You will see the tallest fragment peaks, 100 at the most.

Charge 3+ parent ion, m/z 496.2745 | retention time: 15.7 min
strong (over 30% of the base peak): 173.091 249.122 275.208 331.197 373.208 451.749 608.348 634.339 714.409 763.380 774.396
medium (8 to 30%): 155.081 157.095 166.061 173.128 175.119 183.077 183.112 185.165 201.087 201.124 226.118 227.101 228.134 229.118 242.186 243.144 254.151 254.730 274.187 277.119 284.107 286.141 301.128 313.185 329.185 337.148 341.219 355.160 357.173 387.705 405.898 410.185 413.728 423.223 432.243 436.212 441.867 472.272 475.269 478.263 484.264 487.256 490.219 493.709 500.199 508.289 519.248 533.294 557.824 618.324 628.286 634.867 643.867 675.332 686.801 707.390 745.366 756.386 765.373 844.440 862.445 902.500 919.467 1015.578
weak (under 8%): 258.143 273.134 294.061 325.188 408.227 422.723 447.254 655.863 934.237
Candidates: {"EAATVIKPTEGDKK": "99%"}
Molecular formula: C64H111N17O23
Calculated monoisotopic mass: 1485.8039 Da
Precursor mass error: -1.5 ppm
Bonds covered: 8 of 13
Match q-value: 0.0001
Measured neutral mass: 1485.802 Da
Peak identities:
173.091 a2
183.077 b2-H2O
201.087 b2
275.208 y2
355.160 b4-H2O
373.208 y3-NH3
387.705 y7(2+)
405.898 y11(3+)
447.254 y4
451.749 y8(2+)
500.199 int. PTEGD
508.289 y9(2+)
557.824 y10(2+)
608.348 y11(2+)
634.867 y12-H2O(2+)
643.867 y12(2+)
756.386 y7-H2O
774.396 y7
902.500 y8
1015.578 y9

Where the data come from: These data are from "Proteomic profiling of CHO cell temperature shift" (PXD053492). The sample under study is from Cricetulus griseus. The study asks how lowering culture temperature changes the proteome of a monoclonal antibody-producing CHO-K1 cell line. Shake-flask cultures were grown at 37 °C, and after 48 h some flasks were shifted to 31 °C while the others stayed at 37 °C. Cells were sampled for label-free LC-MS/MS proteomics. Experimental condition: strain: CHO-K1 (monoclonal antibody producing); material: cells; medium: SFM-II; treatment: temperature shift to 31 °C. The protein sample was treated with trypsin for digestion. Spectra were recorded on Orbitrap Eclipse using HCD fragmentation.